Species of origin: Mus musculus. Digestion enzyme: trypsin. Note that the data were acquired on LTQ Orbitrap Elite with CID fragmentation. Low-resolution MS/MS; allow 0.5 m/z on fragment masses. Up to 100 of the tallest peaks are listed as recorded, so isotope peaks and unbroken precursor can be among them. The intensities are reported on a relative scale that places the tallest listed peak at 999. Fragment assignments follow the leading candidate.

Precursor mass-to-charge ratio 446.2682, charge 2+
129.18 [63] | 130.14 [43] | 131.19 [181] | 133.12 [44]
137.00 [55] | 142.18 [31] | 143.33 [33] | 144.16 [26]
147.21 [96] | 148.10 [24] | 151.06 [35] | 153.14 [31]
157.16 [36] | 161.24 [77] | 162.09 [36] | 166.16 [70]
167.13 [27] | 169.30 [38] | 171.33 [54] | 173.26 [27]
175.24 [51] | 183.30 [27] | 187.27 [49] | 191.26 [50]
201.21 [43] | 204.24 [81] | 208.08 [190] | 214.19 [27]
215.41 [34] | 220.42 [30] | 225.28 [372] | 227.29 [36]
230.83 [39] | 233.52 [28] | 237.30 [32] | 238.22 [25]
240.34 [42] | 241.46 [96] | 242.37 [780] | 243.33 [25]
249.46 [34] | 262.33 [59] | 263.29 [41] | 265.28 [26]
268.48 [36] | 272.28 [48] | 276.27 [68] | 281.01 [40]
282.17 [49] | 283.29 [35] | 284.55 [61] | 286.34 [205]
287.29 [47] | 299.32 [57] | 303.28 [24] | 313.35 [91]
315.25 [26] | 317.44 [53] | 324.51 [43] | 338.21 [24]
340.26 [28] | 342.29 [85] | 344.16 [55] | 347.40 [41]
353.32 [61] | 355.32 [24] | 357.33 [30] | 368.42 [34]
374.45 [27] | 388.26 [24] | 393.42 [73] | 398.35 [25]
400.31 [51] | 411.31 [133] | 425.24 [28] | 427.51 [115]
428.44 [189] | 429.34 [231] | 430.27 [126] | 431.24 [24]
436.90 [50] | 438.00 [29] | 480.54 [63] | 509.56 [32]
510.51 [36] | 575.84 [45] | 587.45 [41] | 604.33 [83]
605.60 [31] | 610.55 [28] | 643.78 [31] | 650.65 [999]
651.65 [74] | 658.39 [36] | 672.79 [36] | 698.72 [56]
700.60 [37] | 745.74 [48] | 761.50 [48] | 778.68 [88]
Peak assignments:
y1: 147.21
b2-17: 225.28
b2: 242.37
y3: 317.44
y4: 480.54
y6: 650.65
y6 M+1: 651.65
y7: 778.68
Leading candidate: IQGLYGIK
P(correct): 90%
Mods: none
Explained intensity: 34%
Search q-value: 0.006
From protein: L-lactate dehydrogenase (Ldhal6b, Q8BVP2)
Organism: Mus musculus
Observed mass: 890.522 Da
Residues whose order the peaks leave open: G3-L4, G6-I7